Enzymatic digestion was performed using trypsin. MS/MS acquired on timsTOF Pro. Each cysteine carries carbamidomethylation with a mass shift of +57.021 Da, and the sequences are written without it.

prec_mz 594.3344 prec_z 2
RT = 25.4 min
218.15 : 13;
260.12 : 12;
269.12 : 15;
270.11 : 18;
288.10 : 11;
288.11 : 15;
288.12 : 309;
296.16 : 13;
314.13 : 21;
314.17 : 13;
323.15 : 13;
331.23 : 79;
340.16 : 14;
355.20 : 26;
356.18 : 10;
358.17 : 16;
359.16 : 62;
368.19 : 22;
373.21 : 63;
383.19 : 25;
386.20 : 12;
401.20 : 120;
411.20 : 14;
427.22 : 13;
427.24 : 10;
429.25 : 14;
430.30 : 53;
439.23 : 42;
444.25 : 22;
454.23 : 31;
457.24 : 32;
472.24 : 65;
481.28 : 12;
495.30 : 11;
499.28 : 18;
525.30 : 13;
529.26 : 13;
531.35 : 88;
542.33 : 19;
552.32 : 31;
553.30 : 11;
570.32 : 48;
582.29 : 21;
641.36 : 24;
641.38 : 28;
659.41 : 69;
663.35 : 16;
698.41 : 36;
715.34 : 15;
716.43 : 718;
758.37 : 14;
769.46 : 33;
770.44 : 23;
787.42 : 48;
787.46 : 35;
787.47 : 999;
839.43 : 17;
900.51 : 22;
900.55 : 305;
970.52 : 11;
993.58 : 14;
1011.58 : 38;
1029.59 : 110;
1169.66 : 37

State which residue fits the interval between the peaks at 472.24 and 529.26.
The gap is 57.02, which matches glycine (G), residue mass 57.02.

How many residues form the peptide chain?
Residues: 12.

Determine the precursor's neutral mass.
Taking the proton mass 1.00728 off the m/z and then multiplying by 2 gives 1186.654 Da.

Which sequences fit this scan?
SAEIAGQTVLAK 0.99

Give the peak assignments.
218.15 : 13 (y2);
260.12 : 12 (a3);
269.12 : 15 (unknown);
270.11 : 18 (b3-H2O);
288.10 : 11 (unknown);
288.11 : 15 (unknown);
288.12 : 309 (b3);
296.16 : 13 (int AEI-H2O);
314.13 : 21 (unknown);
314.17 : 13 (int AEI);
323.15 : 13 (unknown);
331.23 : 79 (y3);
340.16 : 14 (unknown);
355.20 : 26 (unknown);
356.18 : 10 (unknown);
358.17 : 16 (int AGQT);
359.16 : 62 (unknown);
368.19 : 22 (unknown);
373.21 : 63 (a4);
383.19 : 25 (b4-H2O);
386.20 : 12 (int GQTV);
401.20 : 120 (b4);
411.20 : 14 (unknown);
427.22 : 13 (unknown);
427.24 : 10 (unknown);
429.25 : 14 (unknown);
430.30 : 53 (y4);
439.23 : 42 (unknown);
444.25 : 22 (a5);
454.23 : 31 (b5-H2O);
457.24 : 32 (unknown);
472.24 : 65 (b5);
481.28 : 12 (unknown);
495.30 : 11 (unknown);
499.28 : 18 (unknown);
525.30 : 13 (unknown);
529.26 : 13 (b6);
531.35 : 88 (y5);
542.33 : 19 (unknown);
552.32 : 31 (unknown);
553.30 : 11 (unknown);
570.32 : 48 (unknown);
582.29 : 21 (unknown);
641.36 : 24 (unknown);
641.38 : 28 (unknown);
659.41 : 69 (y6);
663.35 : 16 (unknown);
698.41 : 36 (unknown);
715.34 : 15 (unknown);
716.43 : 718 (y7);
758.37 : 14 (b8);
769.46 : 33 (y8-H2O);
770.44 : 23 (y8-NH3);
787.42 : 48 (unknown);
787.46 : 35 (unknown);
787.47 : 999 (y8);
839.43 : 17 (b9-H2O);
900.51 : 22 (unknown);
900.55 : 305 (y9);
970.52 : 11 (b10);
993.58 : 14 (unknown);
1011.58 : 38 (y10-H2O);
1029.59 : 110 (y10);
1169.66 : 37 (unknown)

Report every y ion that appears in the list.
y2, y3, y4, y5, y6, y7, y8, y9 and y10.

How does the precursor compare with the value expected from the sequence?
Calc. m/z 594.3352, error -1.3 ppm.

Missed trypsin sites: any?
No.

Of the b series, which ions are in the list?
b3, b4, b5, b6, b8 and b10.